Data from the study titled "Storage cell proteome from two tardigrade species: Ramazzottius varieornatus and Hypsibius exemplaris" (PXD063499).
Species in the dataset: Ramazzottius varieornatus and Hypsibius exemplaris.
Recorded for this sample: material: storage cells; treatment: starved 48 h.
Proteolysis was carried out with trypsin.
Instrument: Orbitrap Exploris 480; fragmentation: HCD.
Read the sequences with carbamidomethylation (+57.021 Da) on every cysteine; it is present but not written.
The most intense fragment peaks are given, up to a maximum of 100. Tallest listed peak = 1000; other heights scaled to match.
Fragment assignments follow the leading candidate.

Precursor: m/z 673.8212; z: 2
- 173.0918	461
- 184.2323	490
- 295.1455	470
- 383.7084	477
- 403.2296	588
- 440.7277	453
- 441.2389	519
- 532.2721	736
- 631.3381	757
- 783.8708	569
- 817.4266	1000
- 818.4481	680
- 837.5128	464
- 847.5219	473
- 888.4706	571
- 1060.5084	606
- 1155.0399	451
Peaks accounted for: y4 (403.2296), y5 (532.2721), y6 (631.3381), y7 (817.4266), y8 (888.4706), y10 (1060.5084), b2 (173.0918)
Peptide: ATNGDAWVEAQGK
Confidence in the match: 99%
Not ruled out: none close
Modifications: none | Chemical formula: C57H87N17O21 | Monoisotopic mass: 1345.6262 Da | Precursor mass error: +1.2 ppm | Organism: Hypsibius exemplaris | Order taken from the database: A1-T2, G4-D5, A10-K13